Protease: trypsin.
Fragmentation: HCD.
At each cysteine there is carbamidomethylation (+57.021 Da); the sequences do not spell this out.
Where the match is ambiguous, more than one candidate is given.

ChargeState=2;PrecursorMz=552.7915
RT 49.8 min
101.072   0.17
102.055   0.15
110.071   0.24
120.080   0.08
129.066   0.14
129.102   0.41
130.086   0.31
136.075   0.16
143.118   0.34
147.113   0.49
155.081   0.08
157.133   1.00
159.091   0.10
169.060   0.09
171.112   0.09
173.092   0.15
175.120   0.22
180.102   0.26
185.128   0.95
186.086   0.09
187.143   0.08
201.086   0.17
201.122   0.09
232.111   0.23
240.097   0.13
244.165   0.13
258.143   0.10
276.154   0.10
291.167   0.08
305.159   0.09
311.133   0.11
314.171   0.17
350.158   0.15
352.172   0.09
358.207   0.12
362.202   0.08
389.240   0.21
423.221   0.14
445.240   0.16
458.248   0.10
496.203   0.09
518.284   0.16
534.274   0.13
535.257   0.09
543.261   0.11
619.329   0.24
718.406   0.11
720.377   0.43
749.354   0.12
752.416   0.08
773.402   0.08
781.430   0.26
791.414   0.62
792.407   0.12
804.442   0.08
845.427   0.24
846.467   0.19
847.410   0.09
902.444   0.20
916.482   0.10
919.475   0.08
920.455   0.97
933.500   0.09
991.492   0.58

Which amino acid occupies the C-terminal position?
K, lysine.

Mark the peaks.
imm(E) at 102.06 | y1-18 at 129.10 | y1-17 at 130.09 | y1 at 147.11 | int. AT-18 at 155.08 | a2 at 157.13 | int. AT at 173.09 | b2 at 185.13 | int. AE at 201.09 | y2-18 at 258.14 | y2 at 276.15 | b3 at 314.17 | y3 at 389.24 | y4 at 518.28 | y5 at 619.33 | y6 at 720.38 | y7-18 at 773.40 | y7 at 791.41 | y8-18 at 902.44 | y8 at 920.46 | y9 at 991.49

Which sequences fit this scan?
LAEATTELEK
Reliability: 99%

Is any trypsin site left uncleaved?
Missed sites: 0.